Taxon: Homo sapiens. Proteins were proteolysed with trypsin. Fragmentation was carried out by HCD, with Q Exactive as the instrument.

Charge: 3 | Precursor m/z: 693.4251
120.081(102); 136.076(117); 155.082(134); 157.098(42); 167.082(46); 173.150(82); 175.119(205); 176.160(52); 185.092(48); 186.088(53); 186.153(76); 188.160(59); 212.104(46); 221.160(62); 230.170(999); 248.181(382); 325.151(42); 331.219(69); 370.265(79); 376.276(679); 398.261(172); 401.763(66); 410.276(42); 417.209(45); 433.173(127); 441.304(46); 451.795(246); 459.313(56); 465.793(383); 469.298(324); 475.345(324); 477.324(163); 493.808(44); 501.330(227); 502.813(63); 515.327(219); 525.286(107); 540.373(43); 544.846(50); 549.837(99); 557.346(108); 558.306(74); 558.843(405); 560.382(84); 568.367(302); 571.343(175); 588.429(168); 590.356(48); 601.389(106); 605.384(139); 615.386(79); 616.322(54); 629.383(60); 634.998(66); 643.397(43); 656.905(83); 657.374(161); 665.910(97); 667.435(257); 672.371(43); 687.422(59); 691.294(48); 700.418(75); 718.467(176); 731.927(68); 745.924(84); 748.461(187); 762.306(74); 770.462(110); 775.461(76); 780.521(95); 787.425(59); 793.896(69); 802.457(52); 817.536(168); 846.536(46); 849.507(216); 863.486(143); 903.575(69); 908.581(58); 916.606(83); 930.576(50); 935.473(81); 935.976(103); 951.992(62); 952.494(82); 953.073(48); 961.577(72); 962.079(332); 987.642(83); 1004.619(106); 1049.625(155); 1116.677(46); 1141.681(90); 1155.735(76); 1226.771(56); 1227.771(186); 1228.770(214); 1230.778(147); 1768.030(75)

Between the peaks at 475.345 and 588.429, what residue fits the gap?
A gap of 113.084 fits leucine or isoleucine (L/I), residue mass 113.084.

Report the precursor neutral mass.
In daltons, 2077.253, from (m/z − 1.00728) × 3.

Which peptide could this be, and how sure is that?
[+229.1629]-TK[+229.1629]NQVSLTC[+57.0215]LVK[+229.1629], 0.99

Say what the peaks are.
376.28 = y1 +K[+229.1629], 475.35 = y2 +V, 588.43 = y3 +L, 748.46 = y4 +C[+57.0215], 849.51 = y5 +T, 1049.63 = y7 +SL, 331.22 = b1 +[+229.1629]-T, 401.76 = b3 2+ +K[+229.1629]N, 930.58 = b4 +Q, 465.79 = b4 2+, 515.33 = b5 2+ +V, 1116.68 = b6 +S, 558.84 = b6 2+, 615.39 = b7 2+ +L, 665.91 = b8 2+ +T, 745.92 = b9 2+ +C[+57.0215], 549.84 = b6-H2O 2+, 656.91 = b8-H2O 2+, 687.42 = prec-H2O 3+, 230.17 = whole tag